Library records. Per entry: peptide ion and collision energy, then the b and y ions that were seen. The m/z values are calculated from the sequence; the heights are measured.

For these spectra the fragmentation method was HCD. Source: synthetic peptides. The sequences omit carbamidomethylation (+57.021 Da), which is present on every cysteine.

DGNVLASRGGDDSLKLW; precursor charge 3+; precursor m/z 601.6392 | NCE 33
	173.056:240 = b2
	205.097:340 = y1
	287.099:999 = b3
	318.181:380 = y2
	386.167:230 = b4
	446.276:150 = y3
	499.251:30 = b5
	559.360:20 = y4
	573.799:30 = y10++
	617.315:140 = y11++
	646.392:30 = y5
	652.833:549 = y12++
	709.375:569 = y13++
	758.910:90 = y14++
	761.419:20 = y6
	990.489:30 = y9

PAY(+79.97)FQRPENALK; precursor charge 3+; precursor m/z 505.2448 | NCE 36
	147.113:390 = y1
	169.097:190 = b2
	260.197:110 = y2
	331.234:20 = y3
	412.127:170 = b3
	422.181:90 = b6++
	445.277:30 = y4
	478.270:20 = y8++
	535.229:270 = b8++
	551.804:40 = y9++
	559.195:60 = b4
	592.250:999 = b9++
	627.769:280 = b10++
	671.372:80 = y6
	673.319:100 = y10++
	687.254:40 = b5
	708.837:240 = y11++
	827.473:10 = y7
	843.355:100 = b6
	955.532:10 = y8
	1069.450:40 = b8
	1102.600:10 = y9
	1183.493:60 = b9
	1254.530:50 = b10

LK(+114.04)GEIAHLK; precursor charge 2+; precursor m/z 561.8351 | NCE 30
	147.113:120 = y1
	260.197:110 = y2
	328.192:20 = b5++
	356.229:130 = b2
	397.256:110 = y3
	413.251:20 = b3
	432.240:190 = b7++
	468.293:100 = y4
	488.782:40 = b8++
	505.293:480 = y8++
	542.293:30 = b4
	581.377:80 = y5
	655.377:30 = b5
	710.420:50 = y6
	726.414:90 = b6
	767.441:999 = y7
	863.473:110 = b7
	976.557:50 = b8
	1009.579:80 = y8

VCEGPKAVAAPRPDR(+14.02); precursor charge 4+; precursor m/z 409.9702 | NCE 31
	189.135:120 = y1
	260.106:20 = b2
	327.688:20 = y5++
	363.206:30 = y6++
	397.903:70 = y11+++
	398.725:120 = y7++
	401.214:40 = y3
	416.911:260 = y12+++
	448.259:160 = y8++
	459.925:120 = y13+++
	483.778:350 = y9++
	513.268:999 = y14+++
	547.825:120 = y10++
	596.352:140 = y11++
	624.862:400 = y12++
	689.383:40 = y13++
	742.355:20 = b7

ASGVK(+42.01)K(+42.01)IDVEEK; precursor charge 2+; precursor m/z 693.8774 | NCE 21
	147.113:170 = y1
	159.076:20 = b2
	216.098:60 = b3
	276.155:210 = y2
	315.166:360 = b4
	405.198:360 = y3
	485.272:410 = b5
	504.266:210 = y4
	536.798:619 = y8++
	586.332:390 = y9++
	614.843:999 = y10++
	619.293:619 = y5
	655.377:370 = b6
	658.359:400 = y11++
	732.377:689 = y6
	768.461:410 = b7
	883.488:150 = b8
	902.483:869 = y7
	982.557:280 = b9
	1072.589:919 = y8
	1111.599:130 = b10
	1228.678:120 = y10
	1240.642:120 = b11

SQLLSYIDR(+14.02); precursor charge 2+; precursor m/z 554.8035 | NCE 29
	189.135:100 = y1
	216.098:999 = b2
	304.162:40 = y2
	329.182:490 = b3
	417.246:90 = y3
	442.266:40 = b4
	511.287:10 = y8++
	529.298:20 = b5
	580.309:200 = y4
	667.341:919 = y5
	780.425:859 = y6
	893.509:969 = y7

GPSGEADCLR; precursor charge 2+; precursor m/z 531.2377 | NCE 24
	155.081:360 = b2
	175.119:90 = y1
	242.114:380 = b3
	288.203:30 = y2
	299.135:110 = b4
	382.174:40 = y6++
	428.178:250 = b5
	448.234:180 = y3
	454.201:110 = y8++
	499.215:120 = b6
	502.727:440 = y9++
	563.261:390 = y4
	614.242:60 = b7
	634.298:919 = y5
	763.340:290 = y6
	774.272:20 = b8
	820.362:759 = y7
	887.356:40 = b9
	907.394:999 = y8

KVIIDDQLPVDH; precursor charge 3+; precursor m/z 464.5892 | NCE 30
	156.077:240 = y1
	228.171:20 = b2
	234.116:410 = y4++
	271.104:390 = y2
	290.658:20 = y5++
	341.255:100 = b3
	342.700:20 = b6++
	370.172:100 = y3
	454.339:110 = b4
	467.225:999 = y4
	569.366:80 = b5
	580.309:80 = y5
	684.393:100 = b6
	812.451:320 = b7
	925.535:20 = b8